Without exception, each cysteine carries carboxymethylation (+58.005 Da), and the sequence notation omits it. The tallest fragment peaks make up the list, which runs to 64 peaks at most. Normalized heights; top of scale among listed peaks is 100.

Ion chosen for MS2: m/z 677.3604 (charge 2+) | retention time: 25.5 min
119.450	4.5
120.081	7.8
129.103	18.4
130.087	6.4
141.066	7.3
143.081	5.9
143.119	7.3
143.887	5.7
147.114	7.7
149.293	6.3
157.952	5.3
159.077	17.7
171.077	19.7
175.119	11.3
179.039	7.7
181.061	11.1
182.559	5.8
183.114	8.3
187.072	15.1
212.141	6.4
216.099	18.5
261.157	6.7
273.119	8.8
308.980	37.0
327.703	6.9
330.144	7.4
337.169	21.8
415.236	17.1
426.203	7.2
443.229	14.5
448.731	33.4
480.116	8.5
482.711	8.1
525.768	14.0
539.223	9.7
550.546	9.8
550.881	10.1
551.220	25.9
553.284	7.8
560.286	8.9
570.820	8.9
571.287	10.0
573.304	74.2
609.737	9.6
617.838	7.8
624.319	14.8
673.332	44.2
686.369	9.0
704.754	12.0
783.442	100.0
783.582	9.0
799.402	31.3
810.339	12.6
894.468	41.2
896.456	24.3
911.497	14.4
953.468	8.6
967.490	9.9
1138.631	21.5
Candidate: SQGGIQPIPSQGGK
Probability: 0.99
Other possibilities: none
Formula: C57H96N18O20; Precursor error: +1.0 ppm; Bond coverage: 8 of 13; Species: Sus scrofa; Observed mass: 1352.706 Da
Peaks accounted for: 129.10 [y1-H2O]; 130.09 [y1-NH3]; 147.11 [y1]; 216.10 [b2]; 261.16 [y3]; 273.12 [b3]; 330.14 [b4]; 415.24 [a5]; 426.20 [b5-NH3]; 443.23 [b5]; 571.29 [b6]; 573.30 [y6]; 783.44 [y8]; 894.47 [y9-NH3]; 911.50 [y9]; 1138.63 [y12]

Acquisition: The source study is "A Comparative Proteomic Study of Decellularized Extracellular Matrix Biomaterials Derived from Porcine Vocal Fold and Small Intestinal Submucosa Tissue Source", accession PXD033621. Organism: Sus scrofa. Sample conditions: material: vocal fold; treatment: decellularized. Digestion protease: trypsin. Acquisition was done on Orbitrap Fusion.